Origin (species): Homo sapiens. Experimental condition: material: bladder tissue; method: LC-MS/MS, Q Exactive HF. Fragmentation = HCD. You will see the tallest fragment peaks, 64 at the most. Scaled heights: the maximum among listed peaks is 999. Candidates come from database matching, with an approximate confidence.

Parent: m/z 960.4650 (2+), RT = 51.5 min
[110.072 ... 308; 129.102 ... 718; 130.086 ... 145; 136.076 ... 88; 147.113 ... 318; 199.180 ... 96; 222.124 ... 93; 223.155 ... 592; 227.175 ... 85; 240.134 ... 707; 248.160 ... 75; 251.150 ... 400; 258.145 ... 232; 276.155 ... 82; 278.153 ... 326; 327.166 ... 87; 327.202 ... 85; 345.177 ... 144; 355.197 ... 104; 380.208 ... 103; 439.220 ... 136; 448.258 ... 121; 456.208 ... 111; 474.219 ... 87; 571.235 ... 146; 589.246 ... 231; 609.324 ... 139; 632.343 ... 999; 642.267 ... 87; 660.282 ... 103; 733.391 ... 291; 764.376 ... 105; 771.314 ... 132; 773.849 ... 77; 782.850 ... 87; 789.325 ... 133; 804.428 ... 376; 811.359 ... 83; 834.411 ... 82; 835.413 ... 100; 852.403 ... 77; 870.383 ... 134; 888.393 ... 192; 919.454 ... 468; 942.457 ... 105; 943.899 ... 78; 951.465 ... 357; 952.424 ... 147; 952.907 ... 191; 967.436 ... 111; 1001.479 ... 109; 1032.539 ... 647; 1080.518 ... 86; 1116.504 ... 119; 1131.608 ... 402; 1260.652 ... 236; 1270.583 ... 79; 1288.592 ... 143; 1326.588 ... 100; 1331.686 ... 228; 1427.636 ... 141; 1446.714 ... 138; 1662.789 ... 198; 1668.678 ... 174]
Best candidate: EKSEDAEVLDATPSGIMK (99%)
Calculated mass: 1918.9194 Da; Bonds covered: 14 of 17; Neutral mass: 1918.915 Da
Fragment annotation: y1 (147.113), y2 (278.153), y4 (448.258), y6 (632.343), y7 (733.391), y8 (804.428), y9 (919.454), y10 (1032.539), y11 (1131.608), y12 (1260.652), y13 (1331.686), y14 (1446.714), y16 (1662.789), b2 (258.145), b3 (345.177), b4 (474.219), b5 (589.246), b6 (660.282), b7 (789.325), b8 (888.393), b9 (1001.479), b10 (1116.504), b12 (1288.592), y1-18 (129.102), y1-17 (130.086), b2-18 (240.134), b3-18 (327.166), b4-18 (456.208), b5-18 (571.235), b6-18 (642.267), b7-18 (771.314), b8-18 (870.383), b12-18 (1270.583), prec-18^2 (951.465), internal-PSGI (355.197)
Likely interfering peptide: WNGHTDMIDQDGLYEK/2 at m/z 961.42, with y2 (276.155), y3 (439.220), y5 (609.324), y8 (967.436), y9 (1080.518), y11 (1326.588), y12 (1427.636)